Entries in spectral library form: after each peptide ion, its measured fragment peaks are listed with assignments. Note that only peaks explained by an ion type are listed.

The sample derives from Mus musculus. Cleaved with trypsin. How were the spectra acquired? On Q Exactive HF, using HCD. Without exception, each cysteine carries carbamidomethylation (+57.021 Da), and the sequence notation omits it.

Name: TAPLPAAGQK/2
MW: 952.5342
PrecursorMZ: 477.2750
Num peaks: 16
145.097 29 a2
169.097 3 AP internal
173.092 9 b2
183.149 49 PL-CO internal
211.144 24 PL internal
240.134 3 PAA internal
270.145 3 b3
286.164 16 y6 2+
332.193 4 y3
391.231 5 y8 2+
403.230 7 y4
425.216 5 PAAGQ internal
474.268 4 y5
571.320 100 y6
684.404 6 y7
781.457 24 y8
Conf.: 99%

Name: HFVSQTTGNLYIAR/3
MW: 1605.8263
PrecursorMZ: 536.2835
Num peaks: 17
175.119 43 y1
246.157 18 y2
285.135 43 b2
359.240 46 y3
366.193 21 b3-H2O
384.204 22 b3
392.194 16 b7-H2O 2+
453.224 17 b4-H2O
471.235 19 b4
522.304 100 y4
599.294 24 b5
635.389 27 y5
682.331 21 b6-H2O
749.432 26 y6
789.425 18 y7-NH3
806.453 67 y7
907.502 28 y8
Conf.: 99%

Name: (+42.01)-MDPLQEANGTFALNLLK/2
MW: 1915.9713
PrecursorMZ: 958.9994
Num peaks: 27
147.113 16 y1
260.197 19 y2
289.085 12 b2
326.172 11 DPL internal
329.147 11 QEA internal
339.203 100 PLQ internal
373.282 10 y3
386.139 72 b3
454.230 25 DPLQ internal
468.247 39 PLQE internal
471.227 18 a4
481.211 11 b4-H2O
487.324 35 y4
499.224 12 b4
539.283 16 PLQEA internal
600.409 26 y5
671.447 21 y6
701.380 12 y13-NH3 2+
756.325 22 b6
919.563 17 y8
976.586 33 y9
1073.605 10 y10-NH3
1090.626 26 y10
1161.666 45 y11
1290.709 31 y12
1401.735 18 y13-NH3
1418.760 14 y13
Conf.: 99%

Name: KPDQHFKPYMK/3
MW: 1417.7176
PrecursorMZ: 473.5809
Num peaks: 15
147.113 54 y1
260.142 14 y2-H2O
261.124 32 y2-NH3
278.153 37 y2
341.146 22 PDQ internal
538.271 70 y4
597.290 15 y9 2+
597.797 18 y9 2+ 13C
625.271 35 PDQHF internal
636.813 14 b10 2+
637.312 17 b10 2+ 13C
645.819 100 y10 2+
666.365 22 y5
753.368 27 b6
813.432 22 y6
Conf.: 99%